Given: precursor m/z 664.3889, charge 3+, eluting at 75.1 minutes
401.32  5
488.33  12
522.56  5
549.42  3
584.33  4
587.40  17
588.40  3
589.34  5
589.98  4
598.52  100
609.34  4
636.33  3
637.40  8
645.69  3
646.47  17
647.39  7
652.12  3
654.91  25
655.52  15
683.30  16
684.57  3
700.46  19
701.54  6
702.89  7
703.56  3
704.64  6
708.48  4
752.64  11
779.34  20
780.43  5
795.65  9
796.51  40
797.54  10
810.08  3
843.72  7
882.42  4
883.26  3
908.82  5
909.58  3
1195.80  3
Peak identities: 401.32 is y3; 488.33 is y4; 584.33 is b5; 587.40 is y5; 588.40 is y5+i; 589.34 is y11-H2O^2; 598.52 is y11^2; 637.40 is b12-H2O^2; 646.47 is b12^2; 654.91 is y12^2; 683.30 is b6; 700.46 is y6; 701.54 is y6+i; 702.89 is b13^2; 704.64 is y13^2; 752.64 is b14^2 or y14-NH3^2; 796.51 is b7; 797.54 is b7+i; 1195.80 is y11
Plausible peptides:
1) NLNELVLPPDSVLVSIIR: 99%
PTMs: none | Elemental formula: C90H155N23O27 | Monoisotopic mass: 1990.1463 Da | Precursor error: -0.7 ppm | Matched intensity: 73% | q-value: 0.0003 | Neutral mass: 1990.145 Da

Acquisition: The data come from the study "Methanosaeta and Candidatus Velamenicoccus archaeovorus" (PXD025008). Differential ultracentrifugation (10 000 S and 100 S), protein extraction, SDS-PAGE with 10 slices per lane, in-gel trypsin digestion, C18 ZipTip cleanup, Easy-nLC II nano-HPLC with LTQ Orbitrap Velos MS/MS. Peptides were generated by digestion with trypsin. Spectra were recorded on LTQ Orbitrap Velos using CID fragmentation. Fragment tolerance: 0.5 m/z.